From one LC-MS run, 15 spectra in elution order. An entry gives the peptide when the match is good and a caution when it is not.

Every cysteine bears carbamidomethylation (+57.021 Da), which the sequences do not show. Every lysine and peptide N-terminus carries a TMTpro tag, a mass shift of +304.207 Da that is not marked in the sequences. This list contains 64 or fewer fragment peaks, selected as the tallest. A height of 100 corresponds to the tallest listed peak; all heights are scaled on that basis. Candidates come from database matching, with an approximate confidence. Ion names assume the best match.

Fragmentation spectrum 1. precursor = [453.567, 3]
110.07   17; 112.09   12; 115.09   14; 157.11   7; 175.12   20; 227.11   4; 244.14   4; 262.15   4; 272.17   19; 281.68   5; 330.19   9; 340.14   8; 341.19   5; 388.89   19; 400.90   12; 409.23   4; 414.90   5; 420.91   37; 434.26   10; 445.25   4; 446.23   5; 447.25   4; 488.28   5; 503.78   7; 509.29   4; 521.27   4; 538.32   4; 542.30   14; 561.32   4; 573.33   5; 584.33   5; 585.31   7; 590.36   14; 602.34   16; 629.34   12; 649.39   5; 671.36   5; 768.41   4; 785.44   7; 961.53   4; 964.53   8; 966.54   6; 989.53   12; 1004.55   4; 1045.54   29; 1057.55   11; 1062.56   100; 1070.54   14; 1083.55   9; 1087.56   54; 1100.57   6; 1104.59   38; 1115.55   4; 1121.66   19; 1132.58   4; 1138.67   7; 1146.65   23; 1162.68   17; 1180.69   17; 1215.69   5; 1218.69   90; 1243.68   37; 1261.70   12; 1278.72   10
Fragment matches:
R-NH3 immonium	112.09
y1-H2O	157.11
y1	175.12
y2-H2O	244.14
y2	262.15
b3-H3PO4++	330.19
precursor-H3PO4+++	420.91
b1	434.26
b2-NH3	573.33
y5-H2O	584.33
y5-NH3	585.31
b2	590.36
y5	602.34
y6-H3PO4	671.36
Candidates, best first: {"ERS[Phospho]PSRSR": "high"}

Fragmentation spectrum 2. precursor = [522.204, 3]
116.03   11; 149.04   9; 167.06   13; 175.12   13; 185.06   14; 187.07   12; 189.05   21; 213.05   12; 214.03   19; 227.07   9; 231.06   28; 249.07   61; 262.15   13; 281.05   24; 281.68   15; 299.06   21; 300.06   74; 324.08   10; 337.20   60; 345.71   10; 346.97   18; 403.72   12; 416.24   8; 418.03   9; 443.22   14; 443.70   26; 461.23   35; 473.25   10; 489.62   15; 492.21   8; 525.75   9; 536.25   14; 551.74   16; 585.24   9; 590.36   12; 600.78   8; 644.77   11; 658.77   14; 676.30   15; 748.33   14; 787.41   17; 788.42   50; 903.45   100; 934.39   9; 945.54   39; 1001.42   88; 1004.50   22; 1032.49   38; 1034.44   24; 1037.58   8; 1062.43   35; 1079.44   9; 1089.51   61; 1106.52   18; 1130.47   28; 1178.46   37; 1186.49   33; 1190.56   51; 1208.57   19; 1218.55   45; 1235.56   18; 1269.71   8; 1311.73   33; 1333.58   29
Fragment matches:
y1-H2O	116.03
int(EG)	187.07
y2-H2O	231.06
y2	249.07
b3-H3PO4++	337.20
b4++	443.70
b5-H2O++	492.21
b7-H2O++	585.24
b2	590.36
b8++	658.77
b4-H3PO4	788.42
b5-H3PO4	903.45
b5	1001.42
b6-H3PO4	1032.49
b7-H3PO4	1089.51
b6	1130.47
b8-H3PO4	1218.55
b9-H3PO4	1333.58
Candidates, best first: {"RET[Phospho]DDEGEDD": "high"}

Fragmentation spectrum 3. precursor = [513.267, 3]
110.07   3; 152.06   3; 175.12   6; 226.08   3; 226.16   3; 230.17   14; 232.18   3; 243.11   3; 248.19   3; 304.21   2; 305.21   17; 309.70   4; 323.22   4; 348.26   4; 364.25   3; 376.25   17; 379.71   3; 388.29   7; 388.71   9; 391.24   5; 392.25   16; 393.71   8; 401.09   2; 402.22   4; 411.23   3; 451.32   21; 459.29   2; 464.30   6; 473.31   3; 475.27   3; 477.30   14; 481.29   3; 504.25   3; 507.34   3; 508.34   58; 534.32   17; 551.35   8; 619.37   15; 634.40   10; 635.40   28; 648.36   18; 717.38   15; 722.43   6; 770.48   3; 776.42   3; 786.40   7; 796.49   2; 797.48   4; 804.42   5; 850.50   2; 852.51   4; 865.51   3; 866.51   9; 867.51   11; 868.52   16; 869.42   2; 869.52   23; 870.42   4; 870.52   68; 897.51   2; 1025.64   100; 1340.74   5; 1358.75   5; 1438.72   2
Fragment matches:
y1++	226.16
cleaved tag	305.21
a1	348.26
b1	376.25
y1	451.32
b2-H2O	459.29
b2	477.30
y2	508.34
b3	534.32
y3-NH3	619.37
b4	648.36
b5-H3PO4	717.38
b6-H3PO4	804.42
Candidates, best first: {"ATGNS[Phospho]SQGK": "medium", "ATGNSS[Phospho]QGK": "very low"}

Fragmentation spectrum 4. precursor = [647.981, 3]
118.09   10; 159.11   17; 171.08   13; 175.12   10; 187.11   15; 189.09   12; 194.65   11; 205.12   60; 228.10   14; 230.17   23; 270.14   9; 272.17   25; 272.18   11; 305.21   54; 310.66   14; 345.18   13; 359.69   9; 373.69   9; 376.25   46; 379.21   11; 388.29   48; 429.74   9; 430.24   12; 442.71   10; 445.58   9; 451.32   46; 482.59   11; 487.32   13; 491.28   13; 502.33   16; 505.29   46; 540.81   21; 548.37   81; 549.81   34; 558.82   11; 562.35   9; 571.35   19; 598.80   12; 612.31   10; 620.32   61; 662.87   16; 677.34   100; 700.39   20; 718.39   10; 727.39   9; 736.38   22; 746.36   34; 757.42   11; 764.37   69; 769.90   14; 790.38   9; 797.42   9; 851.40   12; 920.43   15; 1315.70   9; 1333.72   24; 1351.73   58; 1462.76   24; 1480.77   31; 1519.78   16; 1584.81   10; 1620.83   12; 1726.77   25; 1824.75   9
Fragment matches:
y1	118.09
y2-H2O	187.11
y2	205.12
cleaved tag	305.21
y4-H2O	345.18
b1	376.25
b2	505.29
b3	620.32
b4	677.34
a5	736.38
b5-H2O	746.36
b5	764.37
b10-H3PO4++	769.90
b9++	790.38
b6	851.40
b7-H3PO4	920.43
Candidates, best first: {"AEDGSSS[Phospho]KEGTSV": "fairly high"}

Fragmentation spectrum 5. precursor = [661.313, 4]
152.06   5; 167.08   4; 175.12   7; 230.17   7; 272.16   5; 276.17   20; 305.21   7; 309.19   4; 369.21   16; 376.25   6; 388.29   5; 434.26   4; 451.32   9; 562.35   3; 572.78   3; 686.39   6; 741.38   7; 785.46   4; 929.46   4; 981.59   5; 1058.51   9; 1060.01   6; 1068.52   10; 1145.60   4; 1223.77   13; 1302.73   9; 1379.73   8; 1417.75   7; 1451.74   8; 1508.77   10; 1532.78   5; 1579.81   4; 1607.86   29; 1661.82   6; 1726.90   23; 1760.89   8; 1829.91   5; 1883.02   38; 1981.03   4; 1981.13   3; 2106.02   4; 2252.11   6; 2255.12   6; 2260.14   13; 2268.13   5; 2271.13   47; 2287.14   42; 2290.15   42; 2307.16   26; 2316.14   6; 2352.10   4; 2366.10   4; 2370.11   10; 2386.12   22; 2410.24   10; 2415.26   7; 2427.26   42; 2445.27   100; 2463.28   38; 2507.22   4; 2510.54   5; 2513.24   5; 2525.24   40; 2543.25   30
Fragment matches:
y1	175.12
cleaved tag	305.21
b3-H3PO4++	309.19
y6	741.38
y8	1302.73
y9	1417.75
y10	1532.78
y11	1661.82
y12	1760.89
y13-H3PO4	1829.91
Candidates, best first: {"S[Phospho]SRS[Phospho]VEDDKEGHLVCR": "medium", "SS[Phospho]RS[Phospho]VEDDKEGHLVCR": "very low"}

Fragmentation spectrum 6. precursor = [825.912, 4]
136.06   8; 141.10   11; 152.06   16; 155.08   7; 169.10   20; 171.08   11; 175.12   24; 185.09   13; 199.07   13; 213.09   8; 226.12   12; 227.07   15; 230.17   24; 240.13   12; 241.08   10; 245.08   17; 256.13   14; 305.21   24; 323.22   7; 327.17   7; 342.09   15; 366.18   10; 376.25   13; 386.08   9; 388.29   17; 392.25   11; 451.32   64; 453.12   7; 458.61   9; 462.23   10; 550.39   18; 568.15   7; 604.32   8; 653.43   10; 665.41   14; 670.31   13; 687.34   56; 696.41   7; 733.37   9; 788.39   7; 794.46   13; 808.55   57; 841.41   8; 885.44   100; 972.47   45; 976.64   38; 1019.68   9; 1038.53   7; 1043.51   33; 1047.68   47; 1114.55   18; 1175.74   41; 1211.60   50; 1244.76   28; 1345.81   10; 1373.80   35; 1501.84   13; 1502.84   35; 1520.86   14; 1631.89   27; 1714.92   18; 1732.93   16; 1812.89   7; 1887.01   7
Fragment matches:
int(PA-CO)	141.10
int(PA)	169.10
y1	175.12
int(SP)	185.09
int(PQ)	226.12
int(PAA)	240.13
int(ASP)	256.13
cleaved tag	305.21
int(TPQ)	327.17
b1	376.25
y4	462.23
y6-NH3	670.31
y6	687.34
b8++	696.41
y7	788.39
b2	808.55
y8	885.44
y9	972.47
b4	976.64
a5	1019.68
y10	1043.51
b5	1047.68
y11	1114.55
b6	1175.74
y12	1211.60
b7-H2O	1244.76
b8-H2O	1373.80
b9-H2O	1502.84
b9	1520.86
b10-H2O	1631.89
b11-H2O	1732.93
Candidates, best first: {"AKPAAQSEEETATS[Phospho]PAASPTPQSAER": "medium", "AKPAAQSEEET[Phospho]ATSPAASPTPQSAER": "very low", "AKPAAQSEEETAT[Phospho]SPAASPTPQSAER": "very low"}

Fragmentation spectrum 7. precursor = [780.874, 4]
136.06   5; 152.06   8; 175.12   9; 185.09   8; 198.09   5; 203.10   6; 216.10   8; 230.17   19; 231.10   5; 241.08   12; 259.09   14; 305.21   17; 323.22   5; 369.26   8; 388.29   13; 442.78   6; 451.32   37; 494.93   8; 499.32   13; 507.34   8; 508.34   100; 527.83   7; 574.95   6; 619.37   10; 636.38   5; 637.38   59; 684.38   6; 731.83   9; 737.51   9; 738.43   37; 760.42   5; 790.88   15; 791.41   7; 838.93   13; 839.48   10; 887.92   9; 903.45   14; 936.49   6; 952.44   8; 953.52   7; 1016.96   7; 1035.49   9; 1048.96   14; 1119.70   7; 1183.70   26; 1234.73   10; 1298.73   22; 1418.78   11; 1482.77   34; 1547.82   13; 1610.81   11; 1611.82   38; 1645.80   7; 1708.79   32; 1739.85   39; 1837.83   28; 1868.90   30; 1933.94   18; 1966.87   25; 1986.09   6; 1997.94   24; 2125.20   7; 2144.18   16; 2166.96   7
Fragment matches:
int(TT-H2O)	185.09
int(NT-H2O)	198.09
int(TT)	203.10
int(NT)	216.10
int(TE)	231.10
int(EE-H2O)	241.08
int(EE)	259.09
cleaved tag	305.21
b1++	369.26
b2++	442.78
y1	451.32
b3++	499.32
y2	508.34
b4++	527.83
y3-H2O	619.37
y3	637.38
b7-H3PO4++	684.38
b1	737.51
y4	738.43
b8++	790.88
y5	839.48
y6-NH3	936.49
y6	953.52
b13-H3PO4++	1035.49
b12++	1048.96
b5-CH4SO	1119.70
b5	1183.70
b6-CH4SO	1234.73
b6	1298.73
b8-H3PO4	1482.77
b9-H3PO4	1611.82
b9-CH4SO	1645.80
Candidates, best first: {"KM[Oxidation]LGEDS[Phospho]DEEEEANTTEGK": "high"}

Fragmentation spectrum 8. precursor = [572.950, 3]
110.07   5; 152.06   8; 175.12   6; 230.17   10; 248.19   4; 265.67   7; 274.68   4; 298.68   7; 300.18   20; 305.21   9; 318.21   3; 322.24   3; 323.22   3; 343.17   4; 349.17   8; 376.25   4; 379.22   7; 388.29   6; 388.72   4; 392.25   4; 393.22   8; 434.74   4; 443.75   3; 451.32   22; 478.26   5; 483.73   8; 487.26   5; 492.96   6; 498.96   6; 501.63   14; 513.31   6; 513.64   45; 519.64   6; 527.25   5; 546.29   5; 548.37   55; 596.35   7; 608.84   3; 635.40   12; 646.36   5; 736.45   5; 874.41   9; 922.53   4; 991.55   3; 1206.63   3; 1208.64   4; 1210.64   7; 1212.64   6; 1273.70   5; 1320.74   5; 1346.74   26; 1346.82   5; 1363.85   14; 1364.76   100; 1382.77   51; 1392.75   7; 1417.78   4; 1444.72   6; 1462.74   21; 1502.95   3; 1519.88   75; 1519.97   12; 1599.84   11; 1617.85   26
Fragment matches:
b2-H3PO4++	265.67
cleaved tag	305.21
y3++	318.21
b3-H3PO4++	349.17
y1	451.32
y2	548.37
y3	635.40
y4	736.45
y5	922.53
y6-H3PO4	991.55
Candidates, best first: {"S[Phospho]RS[Phospho]WTSPK": "high"}

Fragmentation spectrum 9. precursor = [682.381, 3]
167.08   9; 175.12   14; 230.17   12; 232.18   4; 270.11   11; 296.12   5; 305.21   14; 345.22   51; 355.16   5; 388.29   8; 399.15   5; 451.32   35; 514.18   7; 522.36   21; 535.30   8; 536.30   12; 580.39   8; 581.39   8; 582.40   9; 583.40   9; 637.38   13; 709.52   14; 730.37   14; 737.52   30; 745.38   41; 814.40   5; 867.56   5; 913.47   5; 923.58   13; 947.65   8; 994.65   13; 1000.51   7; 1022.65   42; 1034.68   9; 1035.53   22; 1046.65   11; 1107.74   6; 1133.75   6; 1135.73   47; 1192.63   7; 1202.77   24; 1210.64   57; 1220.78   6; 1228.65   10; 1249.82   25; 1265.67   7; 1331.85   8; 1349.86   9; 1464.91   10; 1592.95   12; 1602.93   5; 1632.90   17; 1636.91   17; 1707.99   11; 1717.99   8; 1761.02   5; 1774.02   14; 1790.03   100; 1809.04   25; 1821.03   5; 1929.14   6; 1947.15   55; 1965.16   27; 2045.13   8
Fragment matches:
y1	175.12
cleaved tag	305.21
y3	345.22
a1	709.52
b1	737.52
y7	745.38
y8-H3PO4	814.40
y9-H3PO4	913.47
b3	947.65
y10-H3PO4	1000.51
b4	1034.68
b5	1133.75
b6-H3PO4	1202.77
y12-H3PO4	1210.64
b10-H3PO4	1602.93
precursor	2045.13
Candidates, best first: {"KPLSVS[Phospho]PSTDGLR": "high"}

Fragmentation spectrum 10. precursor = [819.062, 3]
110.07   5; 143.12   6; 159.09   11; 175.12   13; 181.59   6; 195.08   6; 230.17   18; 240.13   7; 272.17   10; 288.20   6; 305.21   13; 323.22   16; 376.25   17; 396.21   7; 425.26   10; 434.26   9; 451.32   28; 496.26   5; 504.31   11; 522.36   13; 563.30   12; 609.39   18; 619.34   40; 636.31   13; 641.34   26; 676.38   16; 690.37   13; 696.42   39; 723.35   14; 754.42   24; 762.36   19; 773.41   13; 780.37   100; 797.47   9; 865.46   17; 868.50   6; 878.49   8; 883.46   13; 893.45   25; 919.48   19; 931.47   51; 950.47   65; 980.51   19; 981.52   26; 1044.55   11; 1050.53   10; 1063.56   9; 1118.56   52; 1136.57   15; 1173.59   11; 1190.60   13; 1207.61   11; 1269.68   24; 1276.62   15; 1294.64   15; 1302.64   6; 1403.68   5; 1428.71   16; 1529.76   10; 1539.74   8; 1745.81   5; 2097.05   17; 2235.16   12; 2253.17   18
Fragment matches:
H immonium	110.07
y1	175.12
y2	288.20
cleaved tag	305.21
y3	425.26
b3	636.31
y5	641.34
b4	723.35
y6	754.42
b5-H2O	762.36
b5	780.37
y7-H2O	865.46
y7	883.46
b6	893.45
b7	950.47
y8	980.51
b8	1063.56
y10-H3PO4	1136.57
y11-H3PO4	1207.61
y12-H3PO4	1294.64
Candidates, best first: {"SEDSGIGLSASS[Phospho]PELSEHLR": "medium", "SEDSGIGLSAS[Phospho]SPELSEHLR": "very low"}

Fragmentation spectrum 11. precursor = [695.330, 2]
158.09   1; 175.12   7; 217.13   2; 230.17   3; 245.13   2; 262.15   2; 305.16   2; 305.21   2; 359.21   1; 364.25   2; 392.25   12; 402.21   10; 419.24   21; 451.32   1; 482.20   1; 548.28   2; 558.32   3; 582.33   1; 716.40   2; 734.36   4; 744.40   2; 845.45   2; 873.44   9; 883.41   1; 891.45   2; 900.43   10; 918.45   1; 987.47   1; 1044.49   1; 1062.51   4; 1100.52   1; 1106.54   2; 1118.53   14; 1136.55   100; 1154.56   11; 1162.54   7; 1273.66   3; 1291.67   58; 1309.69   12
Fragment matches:
y1-NH3	158.09
y1	175.12
y2-NH3	305.16
cleaved tag	305.21
a1	364.25
b1	392.25
y3-NH3	402.21
y3	419.24
y4	548.28
b3-H3PO4	558.32
y5	734.36
b4-H3PO4	744.40
b5-H3PO4	873.44
y7-H3PO4	900.43
Candidates, best first: {"SPS[Phospho]WEPFR": "medium", "S[Phospho]PSWEPFR": "very low"}

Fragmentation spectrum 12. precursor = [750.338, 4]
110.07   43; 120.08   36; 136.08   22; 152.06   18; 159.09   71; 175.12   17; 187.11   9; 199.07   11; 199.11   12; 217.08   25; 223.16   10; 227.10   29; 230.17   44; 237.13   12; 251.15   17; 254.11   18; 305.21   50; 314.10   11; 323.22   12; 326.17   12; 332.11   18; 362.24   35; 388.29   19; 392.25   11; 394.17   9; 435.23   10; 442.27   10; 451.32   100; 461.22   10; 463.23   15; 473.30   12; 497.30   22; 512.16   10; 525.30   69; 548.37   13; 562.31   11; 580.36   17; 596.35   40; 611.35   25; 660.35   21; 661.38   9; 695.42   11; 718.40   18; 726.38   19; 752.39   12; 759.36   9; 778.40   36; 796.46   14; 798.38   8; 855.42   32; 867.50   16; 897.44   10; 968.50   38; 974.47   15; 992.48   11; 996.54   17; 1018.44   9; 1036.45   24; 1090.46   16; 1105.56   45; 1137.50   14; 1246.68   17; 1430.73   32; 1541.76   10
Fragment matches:
H immonium	110.07
Y immonium	136.08
W immonium	159.09
int(DT-H2O)	199.07
int(EP-CO)	199.11
int(DT)	217.08
int(HL-CO)	223.16
int(EP)	227.10
int(VH)	237.13
int(HL)	251.15
cleaved tag	305.21
int(DDT-H2O)	314.10
int(PEV)	326.17
int(DDT)	332.11
b1	362.24
y1	451.32
int(PEVH)	463.23
a2	497.30
b2	525.30
y2	611.35
y3	726.38
y4	855.42
y5	968.50
y6	1105.56
y9	1430.73
y10-H2O	1541.76
Candidates, best first: {"GYTS[Phospho]EDDTWEPEVHLEDCK": "low", "GYT[Phospho]SEDDTWEPEVHLEDCK": "very low", "GYTSEDDT[Phospho]WEPEVHLEDCK": "very low"}

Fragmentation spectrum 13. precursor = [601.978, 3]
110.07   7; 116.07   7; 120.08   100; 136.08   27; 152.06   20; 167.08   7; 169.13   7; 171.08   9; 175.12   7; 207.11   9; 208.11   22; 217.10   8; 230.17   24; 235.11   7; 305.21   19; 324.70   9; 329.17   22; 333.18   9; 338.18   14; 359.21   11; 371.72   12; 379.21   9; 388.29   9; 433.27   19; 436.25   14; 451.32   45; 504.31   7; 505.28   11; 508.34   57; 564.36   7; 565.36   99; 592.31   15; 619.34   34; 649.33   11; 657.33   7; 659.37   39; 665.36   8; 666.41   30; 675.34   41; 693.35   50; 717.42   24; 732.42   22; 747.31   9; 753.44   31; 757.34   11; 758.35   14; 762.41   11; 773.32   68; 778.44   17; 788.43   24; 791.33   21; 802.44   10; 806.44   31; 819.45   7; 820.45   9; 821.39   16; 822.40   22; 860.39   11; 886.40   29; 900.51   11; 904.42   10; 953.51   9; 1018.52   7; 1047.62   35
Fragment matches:
F immonium	120.08
int(FS-CO)	207.11
int(FS-H2O)	217.10
int(FS)	235.11
cleaved tag	305.21
y4-H2O++	324.70
b1	436.25
y1	451.32
b2-H3PO4	505.28
y2	508.34
y3	565.36
b3-H3PO4	592.31
y4	666.41
b4-H3PO4	693.35
y5	753.44
b4-H2O	773.32
b4	791.33
b5-H3PO4	806.44
b5-H2O	886.40
y6	900.51
b5	904.42
b6-H3PO4	953.51
Candidates, best first: {"MS[Phospho]STIFSTGGK": "fairly high", "MSS[Phospho]TIFSTGGK": "very low"}

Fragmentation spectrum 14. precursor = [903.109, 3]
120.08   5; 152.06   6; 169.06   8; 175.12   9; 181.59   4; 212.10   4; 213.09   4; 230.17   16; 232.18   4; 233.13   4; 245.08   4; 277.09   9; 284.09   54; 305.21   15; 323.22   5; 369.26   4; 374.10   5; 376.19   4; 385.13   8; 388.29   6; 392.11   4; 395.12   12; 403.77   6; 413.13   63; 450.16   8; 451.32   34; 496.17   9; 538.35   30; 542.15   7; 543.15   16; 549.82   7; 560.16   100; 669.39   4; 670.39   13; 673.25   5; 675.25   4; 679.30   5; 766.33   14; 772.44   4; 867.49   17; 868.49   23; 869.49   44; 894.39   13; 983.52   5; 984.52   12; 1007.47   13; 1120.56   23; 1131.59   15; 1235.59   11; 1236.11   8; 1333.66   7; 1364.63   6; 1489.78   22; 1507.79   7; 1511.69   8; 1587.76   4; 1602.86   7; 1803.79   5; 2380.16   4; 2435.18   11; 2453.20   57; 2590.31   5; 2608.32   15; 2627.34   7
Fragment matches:
F immonium	120.08
y1	175.12
cleaved tag	305.21
b1++	369.26
y3	376.19
b2-H3PO4++	403.77
b4-H3PO4++	549.82
y6	679.30
y7	766.33
y8	894.39
y9	1007.47
y10	1120.56
y11	1235.59
y12	1364.63
b7-H3PO4	1489.78
y13	1511.69
b7	1587.76
b8-H3PO4	1602.86
y15	1803.79
Candidates, best first: {"KS[Phospho]YEFEDLLQSSSENSR": "high"}

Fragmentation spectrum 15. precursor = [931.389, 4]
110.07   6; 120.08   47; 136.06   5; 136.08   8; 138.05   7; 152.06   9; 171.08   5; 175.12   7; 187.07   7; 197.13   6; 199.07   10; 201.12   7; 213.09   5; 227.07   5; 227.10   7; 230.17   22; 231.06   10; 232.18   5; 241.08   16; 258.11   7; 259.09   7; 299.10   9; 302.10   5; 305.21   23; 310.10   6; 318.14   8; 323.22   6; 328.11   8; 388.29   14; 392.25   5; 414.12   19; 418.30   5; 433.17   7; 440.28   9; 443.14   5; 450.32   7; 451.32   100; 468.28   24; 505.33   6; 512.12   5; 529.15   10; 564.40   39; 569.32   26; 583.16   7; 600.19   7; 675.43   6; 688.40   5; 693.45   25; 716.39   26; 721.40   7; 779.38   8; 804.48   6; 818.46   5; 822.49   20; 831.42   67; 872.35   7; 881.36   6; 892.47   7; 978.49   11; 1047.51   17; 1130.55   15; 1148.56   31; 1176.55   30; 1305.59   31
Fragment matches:
F immonium	120.08
Y immonium	136.08
int(DA)	187.07
int(DD)	231.06
int(EE-H2O)	241.08
int(DAA)	258.11
int(EE)	259.09
int(DDA)	302.10
cleaved tag	305.21
a1	440.28
y1	451.32
b1	468.28
y2	564.40
b2	569.32
y3-H2O	675.43
a3	688.40
y3	693.45
b3	716.39
y4-H2O	804.48
y4	822.49
b4	831.42
b5	978.49
b6-H3PO4	1047.51
b7-H3PO4	1176.55
b8-H3PO4	1305.59
Candidates, best first: {"YTFDFS[Phospho]EEEDDDAAAADDS[Phospho]NDLEELK": "fairly high"}

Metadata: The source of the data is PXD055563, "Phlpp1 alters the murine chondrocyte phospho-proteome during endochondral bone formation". Sample organism: Mus musculus. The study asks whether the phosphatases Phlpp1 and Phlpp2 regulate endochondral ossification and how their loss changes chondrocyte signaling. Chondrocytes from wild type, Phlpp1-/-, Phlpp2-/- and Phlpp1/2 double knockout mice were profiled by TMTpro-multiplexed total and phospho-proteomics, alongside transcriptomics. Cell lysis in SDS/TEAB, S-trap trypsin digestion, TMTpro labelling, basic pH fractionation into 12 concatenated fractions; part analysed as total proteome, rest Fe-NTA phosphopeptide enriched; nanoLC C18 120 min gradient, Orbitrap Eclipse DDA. Recorded for this sample: material: chondrocytes; extract: phosphopeptide enriched (Fe-NTA); fraction: 08. Digestion protease: trypsin.